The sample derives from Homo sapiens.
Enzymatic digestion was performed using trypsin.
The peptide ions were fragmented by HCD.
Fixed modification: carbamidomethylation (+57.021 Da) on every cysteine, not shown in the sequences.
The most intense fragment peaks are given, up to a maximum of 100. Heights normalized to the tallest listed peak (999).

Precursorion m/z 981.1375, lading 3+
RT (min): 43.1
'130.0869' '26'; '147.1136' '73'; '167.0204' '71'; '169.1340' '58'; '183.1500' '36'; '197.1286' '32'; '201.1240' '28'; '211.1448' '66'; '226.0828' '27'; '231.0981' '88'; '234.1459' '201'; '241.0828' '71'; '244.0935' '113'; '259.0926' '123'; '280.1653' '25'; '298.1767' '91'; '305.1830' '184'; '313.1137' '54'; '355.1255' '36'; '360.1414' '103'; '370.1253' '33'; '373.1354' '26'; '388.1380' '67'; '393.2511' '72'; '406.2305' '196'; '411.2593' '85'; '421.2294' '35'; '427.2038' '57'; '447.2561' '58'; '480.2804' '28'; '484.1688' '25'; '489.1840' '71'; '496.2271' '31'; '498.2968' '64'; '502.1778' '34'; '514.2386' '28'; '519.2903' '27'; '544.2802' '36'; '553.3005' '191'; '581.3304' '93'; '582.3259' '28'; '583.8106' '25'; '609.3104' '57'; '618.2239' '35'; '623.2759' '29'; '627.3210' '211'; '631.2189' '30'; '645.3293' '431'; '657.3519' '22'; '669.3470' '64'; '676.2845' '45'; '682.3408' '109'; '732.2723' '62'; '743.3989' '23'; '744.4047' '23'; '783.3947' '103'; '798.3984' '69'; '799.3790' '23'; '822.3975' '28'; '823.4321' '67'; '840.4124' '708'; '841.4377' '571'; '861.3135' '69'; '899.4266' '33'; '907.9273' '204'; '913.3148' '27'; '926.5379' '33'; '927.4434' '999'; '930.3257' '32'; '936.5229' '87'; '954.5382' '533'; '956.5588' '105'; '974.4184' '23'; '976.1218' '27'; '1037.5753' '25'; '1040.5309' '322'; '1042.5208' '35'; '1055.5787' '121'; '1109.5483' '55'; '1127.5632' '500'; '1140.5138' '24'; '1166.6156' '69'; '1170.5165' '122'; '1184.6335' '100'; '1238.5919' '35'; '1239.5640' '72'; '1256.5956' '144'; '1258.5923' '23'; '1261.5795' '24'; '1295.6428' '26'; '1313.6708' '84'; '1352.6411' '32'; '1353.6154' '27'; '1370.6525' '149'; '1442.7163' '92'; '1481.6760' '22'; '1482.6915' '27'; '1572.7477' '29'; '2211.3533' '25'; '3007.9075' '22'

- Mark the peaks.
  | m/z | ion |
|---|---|
| 147.1136 | y1 |
| 234.1459 | y2 |
| 305.1830 | y3 |
| 406.2305 | y4 |
| 553.3005 | y5 |
| 682.3408 | y6 |
| 783.3947 | y7 |
| 840.4124 | y8 |
| 927.4434 | y9 |
| 1040.5309 | y10 |
| 1127.5632 | y11 |
| 1256.5956 | y12 |
| 1370.6525 | y13 |
| 211.1448 | b2 |
| 298.1767 | b3 |
| 411.2593 | b4 |
| 498.2968 | b5 |
| 645.3293 | b6 |
| 954.5382 | b9 |
| 1055.5787 | b10 |
| 1184.6335 | b11 |
| 1313.6708 | b12 |
| 1442.7163 | b13 |
| 130.0869 | y1-NH3 |
| 822.3975 | y8-H2O |
| 1109.5483 | y11-H2O |
| 1238.5919 | y12-H2O |
| 1239.5640 | y12-NH3 |
| 1352.6411 | y13-H2O |
| 1353.6154 | y13-NH3 |
| 1481.6760 | y14-H2O |
| 280.1653 | b3-H2O |
| 393.2511 | b4-H2O |
| 480.2804 | b5-H2O |
| 581.3304 | b6-CH4SO |
| 627.3210 | b6-H2O |
| 823.4321 | b8-H2O |
| 936.5229 | b9-H2O |
| 1037.5753 | b10-H2O |
| 1166.6156 | b11-H2O |
| 183.1500 | a2 |
| 926.5379 | a9 |
| 169.1340 | internal PV-CO |
| 197.1286 | internal PV |
| 201.1240 | internal LS |
| 226.0828 | internal EN-H2O |
| 231.0981 | internal TE |
| 241.0828 | internal EE-H2O |
| 244.0935 | internal EN |
| 259.0926 | internal EE |
| 355.1255 | internal EEN-H2O |
| 360.1414 | internal TEE |
| 370.1253 | internal EEE-H2O |
| 373.1354 | internal EEN |
| 388.1380 | internal EEE |
| 489.1840 | internal TEEE |
| 502.1778 | internal EEEN |
| 669.3470 | internal PVITEE |
| 1482.6915 | y14-H2O isotope |

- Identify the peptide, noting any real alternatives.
  PLSLSM(ox)PVITEEEENESLSGTEFTASK
Confidence: 99%

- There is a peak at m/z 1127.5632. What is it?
  Ion y11 is the peak at m/z 1127.5632: the last 11 residues (SLSGTEFTASK), charge 1+.

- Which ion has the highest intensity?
  The ion y9 gives the peak at m/z 927.4434; it corresponds to the last 9 residues (SGTEFTASK), charge 1+.